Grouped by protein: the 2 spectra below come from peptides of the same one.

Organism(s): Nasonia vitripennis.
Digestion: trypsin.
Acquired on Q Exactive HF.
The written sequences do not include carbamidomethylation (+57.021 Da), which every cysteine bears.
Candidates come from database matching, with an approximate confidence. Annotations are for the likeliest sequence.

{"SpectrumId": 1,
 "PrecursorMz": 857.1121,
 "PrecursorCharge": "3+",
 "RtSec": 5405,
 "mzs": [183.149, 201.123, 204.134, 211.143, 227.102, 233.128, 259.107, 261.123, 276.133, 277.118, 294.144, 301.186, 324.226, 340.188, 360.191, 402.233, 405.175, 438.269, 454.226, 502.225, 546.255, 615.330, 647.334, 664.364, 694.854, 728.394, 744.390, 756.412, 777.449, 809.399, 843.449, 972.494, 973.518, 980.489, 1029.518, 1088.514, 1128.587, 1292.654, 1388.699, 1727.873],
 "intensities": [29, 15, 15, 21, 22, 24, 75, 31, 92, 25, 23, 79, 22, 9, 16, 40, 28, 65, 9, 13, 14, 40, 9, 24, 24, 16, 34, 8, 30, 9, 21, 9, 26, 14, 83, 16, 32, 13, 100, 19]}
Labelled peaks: y2 204.134, y3 301.186, y4 402.233, y8 744.390, y9 843.449, y10 972.494, y11 1029.518, y12 1128.587, y14 1388.699, y14++ 694.854, y17 1727.873, b2 277.118, b3 405.175, b4 502.225, b6 728.394, b2-H2O 259.107, int PI-CO 183.149, int VT 201.123, int PI 211.143, int PE 227.102, int PY-CO 233.128, int PY 261.123, int FQ 276.133, int PIL 324.226, int PEL 340.188, int PYV 360.191, int PILN 438.269, int LNPE 454.226, int PYVGE 546.255, int PILNPE 664.364
Top candidate: [Acetyl]-SFQPILNPELPYVGEVEGGVTPGK
Match probability: 0.99

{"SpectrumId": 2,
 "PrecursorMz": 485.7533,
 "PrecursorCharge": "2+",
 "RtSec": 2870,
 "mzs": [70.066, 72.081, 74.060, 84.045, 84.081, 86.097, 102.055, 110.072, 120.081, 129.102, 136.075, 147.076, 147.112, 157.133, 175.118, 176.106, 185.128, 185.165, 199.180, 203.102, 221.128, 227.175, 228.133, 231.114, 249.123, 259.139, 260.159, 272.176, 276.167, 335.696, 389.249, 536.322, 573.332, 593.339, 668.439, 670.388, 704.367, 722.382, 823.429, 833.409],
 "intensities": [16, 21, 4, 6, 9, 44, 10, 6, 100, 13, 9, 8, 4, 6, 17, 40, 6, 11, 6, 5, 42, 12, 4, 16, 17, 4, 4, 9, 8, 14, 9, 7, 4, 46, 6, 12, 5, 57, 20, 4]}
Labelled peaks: y1 175.118, y2 276.167, y3 389.249, y4 536.322, y5 593.339, y6 722.382, y7 823.429, b2 249.123, y2-NH3 259.139, y6-H2O 704.367, b2-H2O 231.114, a2 221.128, imm T 74.060, imm E-H2O 84.045, imm L/I 86.097, imm E 102.055, imm F 120.081
Top candidate: FTEGFITR
Match probability: 0.99

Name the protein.
Galectin (100118196, A0A7M7M7W6).

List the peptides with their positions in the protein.
SFQPILNPELPYVGEVEGGVTPGK (2-25), FTEGFITR (64-71).

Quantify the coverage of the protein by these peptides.
They cover 7% of the protein, 32 of its 483 residues.